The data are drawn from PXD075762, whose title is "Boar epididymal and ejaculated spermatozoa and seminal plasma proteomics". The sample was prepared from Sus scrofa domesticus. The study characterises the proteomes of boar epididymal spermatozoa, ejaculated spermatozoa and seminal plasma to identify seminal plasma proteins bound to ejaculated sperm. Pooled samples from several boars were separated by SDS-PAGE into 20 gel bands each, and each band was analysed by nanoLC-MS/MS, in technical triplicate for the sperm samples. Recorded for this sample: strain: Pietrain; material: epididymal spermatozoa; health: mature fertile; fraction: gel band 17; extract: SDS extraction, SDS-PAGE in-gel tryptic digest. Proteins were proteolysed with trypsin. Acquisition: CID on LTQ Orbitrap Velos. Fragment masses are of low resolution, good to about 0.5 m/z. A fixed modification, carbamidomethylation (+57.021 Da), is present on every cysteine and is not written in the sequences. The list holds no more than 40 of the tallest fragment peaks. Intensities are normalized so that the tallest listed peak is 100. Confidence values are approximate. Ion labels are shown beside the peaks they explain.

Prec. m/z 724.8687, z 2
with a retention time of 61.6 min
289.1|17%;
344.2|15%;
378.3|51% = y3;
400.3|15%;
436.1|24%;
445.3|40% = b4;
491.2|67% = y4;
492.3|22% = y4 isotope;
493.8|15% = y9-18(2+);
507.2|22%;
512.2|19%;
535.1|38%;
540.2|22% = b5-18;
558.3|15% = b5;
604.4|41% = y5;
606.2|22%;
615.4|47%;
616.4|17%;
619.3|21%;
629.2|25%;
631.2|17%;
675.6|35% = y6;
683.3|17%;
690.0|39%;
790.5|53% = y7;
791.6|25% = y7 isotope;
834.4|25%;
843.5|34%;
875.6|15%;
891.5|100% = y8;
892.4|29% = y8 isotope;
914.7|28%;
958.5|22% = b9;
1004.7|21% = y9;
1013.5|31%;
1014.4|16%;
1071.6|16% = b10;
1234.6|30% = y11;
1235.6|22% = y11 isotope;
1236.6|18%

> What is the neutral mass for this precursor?
Mass (neutral) 1447.723 Da, computed as (m/z − 1.00728) × 2.

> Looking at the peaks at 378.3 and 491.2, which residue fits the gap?
The spacing of 112.9 matches leucine or isoleucine (L/I), whose residue mass is 113.1.

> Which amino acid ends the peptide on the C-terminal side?
Lysine, symbol K.

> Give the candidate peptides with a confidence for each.
ITDDLTDAIICAK
Estimated confidence: almost certain

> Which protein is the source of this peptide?
Lysozyme-like protein 1 (LOC100517051, A0A8D0UA14), residues 102 to 114 (shared; other genes: 2).

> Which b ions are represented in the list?
b4, b5, b9 and b10.